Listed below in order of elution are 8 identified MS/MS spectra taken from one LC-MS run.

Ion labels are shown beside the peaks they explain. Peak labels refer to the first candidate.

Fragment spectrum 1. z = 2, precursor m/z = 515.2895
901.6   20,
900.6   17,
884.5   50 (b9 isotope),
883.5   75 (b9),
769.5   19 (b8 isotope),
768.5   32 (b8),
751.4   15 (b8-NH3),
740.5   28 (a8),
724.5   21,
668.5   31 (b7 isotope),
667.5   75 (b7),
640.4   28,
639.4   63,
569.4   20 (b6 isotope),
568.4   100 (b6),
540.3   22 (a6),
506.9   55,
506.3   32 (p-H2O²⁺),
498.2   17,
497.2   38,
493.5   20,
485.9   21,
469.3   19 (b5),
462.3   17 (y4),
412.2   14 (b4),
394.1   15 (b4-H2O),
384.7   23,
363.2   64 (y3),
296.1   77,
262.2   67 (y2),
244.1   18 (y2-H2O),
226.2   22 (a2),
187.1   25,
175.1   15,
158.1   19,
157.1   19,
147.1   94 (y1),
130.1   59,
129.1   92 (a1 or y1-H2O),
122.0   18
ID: RPSAGVVTDK [99%]
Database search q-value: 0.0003

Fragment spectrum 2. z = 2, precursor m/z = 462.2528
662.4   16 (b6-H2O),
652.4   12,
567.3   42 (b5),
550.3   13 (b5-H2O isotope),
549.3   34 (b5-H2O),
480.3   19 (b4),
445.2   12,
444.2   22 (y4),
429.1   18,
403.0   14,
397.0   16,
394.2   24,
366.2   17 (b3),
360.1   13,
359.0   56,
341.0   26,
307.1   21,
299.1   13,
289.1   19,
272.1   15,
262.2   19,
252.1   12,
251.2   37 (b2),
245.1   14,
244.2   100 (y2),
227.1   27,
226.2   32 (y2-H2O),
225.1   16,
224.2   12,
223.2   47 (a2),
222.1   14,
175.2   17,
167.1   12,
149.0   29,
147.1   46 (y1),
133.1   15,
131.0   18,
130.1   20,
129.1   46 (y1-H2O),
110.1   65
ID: HLDNSIPK [99%]
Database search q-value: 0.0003

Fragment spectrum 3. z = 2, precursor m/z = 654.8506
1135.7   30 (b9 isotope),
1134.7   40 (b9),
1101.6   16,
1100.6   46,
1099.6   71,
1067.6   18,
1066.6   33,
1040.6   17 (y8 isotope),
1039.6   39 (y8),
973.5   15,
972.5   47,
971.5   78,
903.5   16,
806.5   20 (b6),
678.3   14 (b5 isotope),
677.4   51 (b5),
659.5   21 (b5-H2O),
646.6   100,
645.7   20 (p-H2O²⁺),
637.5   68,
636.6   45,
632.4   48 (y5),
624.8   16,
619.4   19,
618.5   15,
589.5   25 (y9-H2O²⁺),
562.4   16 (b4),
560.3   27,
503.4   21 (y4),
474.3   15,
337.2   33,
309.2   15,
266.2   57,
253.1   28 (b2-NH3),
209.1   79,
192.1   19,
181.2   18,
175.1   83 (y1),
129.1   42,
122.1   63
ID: IRYEDEISKR [99%]
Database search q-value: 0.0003

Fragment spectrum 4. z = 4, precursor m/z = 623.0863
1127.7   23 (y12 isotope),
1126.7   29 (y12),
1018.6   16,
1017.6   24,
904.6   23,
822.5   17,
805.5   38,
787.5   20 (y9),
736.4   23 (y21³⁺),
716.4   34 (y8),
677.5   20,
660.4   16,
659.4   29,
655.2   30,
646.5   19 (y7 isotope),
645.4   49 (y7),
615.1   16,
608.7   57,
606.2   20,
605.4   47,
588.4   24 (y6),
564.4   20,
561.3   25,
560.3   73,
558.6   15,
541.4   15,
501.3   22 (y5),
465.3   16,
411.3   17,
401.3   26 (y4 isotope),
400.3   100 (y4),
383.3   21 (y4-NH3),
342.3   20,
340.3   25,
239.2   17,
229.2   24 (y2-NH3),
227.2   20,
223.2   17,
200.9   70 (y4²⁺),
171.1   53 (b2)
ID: AVIPTHEVLM(+15.99)QKPELAAGSTPGAR [90%]
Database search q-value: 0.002

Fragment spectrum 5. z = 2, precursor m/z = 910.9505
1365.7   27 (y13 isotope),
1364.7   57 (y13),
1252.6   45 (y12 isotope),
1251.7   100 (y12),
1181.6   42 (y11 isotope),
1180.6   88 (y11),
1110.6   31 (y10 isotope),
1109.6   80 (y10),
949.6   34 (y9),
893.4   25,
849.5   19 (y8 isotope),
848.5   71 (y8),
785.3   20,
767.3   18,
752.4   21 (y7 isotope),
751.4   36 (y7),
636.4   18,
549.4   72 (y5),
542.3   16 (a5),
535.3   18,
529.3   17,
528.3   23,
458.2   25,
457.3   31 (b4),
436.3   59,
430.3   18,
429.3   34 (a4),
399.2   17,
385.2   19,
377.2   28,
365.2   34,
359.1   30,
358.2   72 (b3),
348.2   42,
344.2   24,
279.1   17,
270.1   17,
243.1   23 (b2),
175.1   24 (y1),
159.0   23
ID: IEDVLAAC(+57.02)TPSDGVFAR [99%]
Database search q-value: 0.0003

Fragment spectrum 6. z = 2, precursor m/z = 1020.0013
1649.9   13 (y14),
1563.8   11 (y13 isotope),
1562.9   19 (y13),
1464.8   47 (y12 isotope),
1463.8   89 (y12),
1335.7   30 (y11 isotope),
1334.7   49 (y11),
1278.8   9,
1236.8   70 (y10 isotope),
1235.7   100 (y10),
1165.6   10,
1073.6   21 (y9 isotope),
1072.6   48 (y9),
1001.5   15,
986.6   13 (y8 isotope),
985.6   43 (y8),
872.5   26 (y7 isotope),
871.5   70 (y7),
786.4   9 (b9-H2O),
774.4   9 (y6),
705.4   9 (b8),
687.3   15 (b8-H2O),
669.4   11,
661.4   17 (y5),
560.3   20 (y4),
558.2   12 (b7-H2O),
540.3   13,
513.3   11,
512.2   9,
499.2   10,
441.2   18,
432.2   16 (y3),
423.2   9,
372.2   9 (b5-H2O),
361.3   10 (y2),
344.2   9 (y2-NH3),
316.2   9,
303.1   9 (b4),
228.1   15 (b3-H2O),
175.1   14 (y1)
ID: STGGSSVEVYSNPITQAWR [99%]
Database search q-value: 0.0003

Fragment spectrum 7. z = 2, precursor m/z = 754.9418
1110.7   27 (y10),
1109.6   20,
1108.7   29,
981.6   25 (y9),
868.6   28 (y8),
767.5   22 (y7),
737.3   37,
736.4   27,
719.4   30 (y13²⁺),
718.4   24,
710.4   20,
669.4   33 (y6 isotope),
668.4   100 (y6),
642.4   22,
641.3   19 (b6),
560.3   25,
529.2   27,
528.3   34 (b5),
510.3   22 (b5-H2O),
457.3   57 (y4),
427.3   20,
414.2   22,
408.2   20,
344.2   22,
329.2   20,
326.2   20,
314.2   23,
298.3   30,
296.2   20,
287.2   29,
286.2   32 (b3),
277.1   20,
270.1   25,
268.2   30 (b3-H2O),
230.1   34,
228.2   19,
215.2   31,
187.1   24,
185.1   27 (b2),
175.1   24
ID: ALTLELTVPNPVNK [99%]
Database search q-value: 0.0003

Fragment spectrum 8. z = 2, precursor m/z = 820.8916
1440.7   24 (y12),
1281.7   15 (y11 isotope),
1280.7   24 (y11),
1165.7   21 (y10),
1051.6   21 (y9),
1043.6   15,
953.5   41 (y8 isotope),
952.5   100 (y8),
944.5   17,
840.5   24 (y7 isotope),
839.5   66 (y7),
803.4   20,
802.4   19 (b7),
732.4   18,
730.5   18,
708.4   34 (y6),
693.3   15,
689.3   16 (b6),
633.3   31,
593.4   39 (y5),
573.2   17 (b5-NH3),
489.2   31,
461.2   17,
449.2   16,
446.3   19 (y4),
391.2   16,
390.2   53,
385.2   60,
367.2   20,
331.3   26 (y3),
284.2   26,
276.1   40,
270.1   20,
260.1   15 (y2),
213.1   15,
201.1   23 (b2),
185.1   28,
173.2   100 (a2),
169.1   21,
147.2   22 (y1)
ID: SIC(+57.02)DNVLMDFDALK [99%]
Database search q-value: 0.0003

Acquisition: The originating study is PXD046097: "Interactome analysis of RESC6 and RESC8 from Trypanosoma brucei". Sample from Trypanosoma brucei. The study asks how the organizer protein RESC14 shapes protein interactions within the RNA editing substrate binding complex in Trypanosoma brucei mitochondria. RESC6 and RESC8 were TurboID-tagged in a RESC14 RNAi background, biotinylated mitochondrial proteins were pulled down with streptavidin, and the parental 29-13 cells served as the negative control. Recorded for this sample: strain: procyclic form 29-13; material: mitochondrial extract; extract: streptavidin pulldown of biotinylated proteins; genotype: RESC8-TurboID, RESC14 RNAi. Enzyme: trypsin. Spectra were acquired by HCD fragmentation; the instrument was Orbitrap Fusion Lumos. The fragment scans are low resolution (about ±0.5 m/z).